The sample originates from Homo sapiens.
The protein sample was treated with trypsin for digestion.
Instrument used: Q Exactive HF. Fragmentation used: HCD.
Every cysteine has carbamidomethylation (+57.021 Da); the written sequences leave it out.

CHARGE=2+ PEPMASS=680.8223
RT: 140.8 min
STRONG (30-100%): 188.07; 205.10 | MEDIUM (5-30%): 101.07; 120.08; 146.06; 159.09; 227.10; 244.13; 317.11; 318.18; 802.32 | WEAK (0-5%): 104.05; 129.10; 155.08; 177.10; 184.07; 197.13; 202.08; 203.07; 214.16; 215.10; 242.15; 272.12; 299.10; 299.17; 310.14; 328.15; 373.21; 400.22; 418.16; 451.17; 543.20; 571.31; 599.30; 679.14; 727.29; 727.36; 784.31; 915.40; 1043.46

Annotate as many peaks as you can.
y1 +W at 205.10 | y2 +I at 318.18 | b3 +GGS at 202.08 | b4 +D at 317.11 | b6 +PE at 543.20 | b9 +TTG at 802.32 | b10 +I at 915.40 | b11 +Q at 1043.46 | b3-H2O at 184.07 | b4-H2O at 299.10 | b8-H2O at 727.29 | b9-H2O at 784.31 | int GIQ at 299.17 | int PET-H2O at 310.14 | int PET at 328.15 | int TTGI at 373.21 | int TGIQ at 400.22 | int PETTGI at 599.30 | immonium Q at 101.07 | immonium W at 159.09

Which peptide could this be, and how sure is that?
GGSDPETTGIQIW
Estimated confidence: 0.99
Alternative assignments: none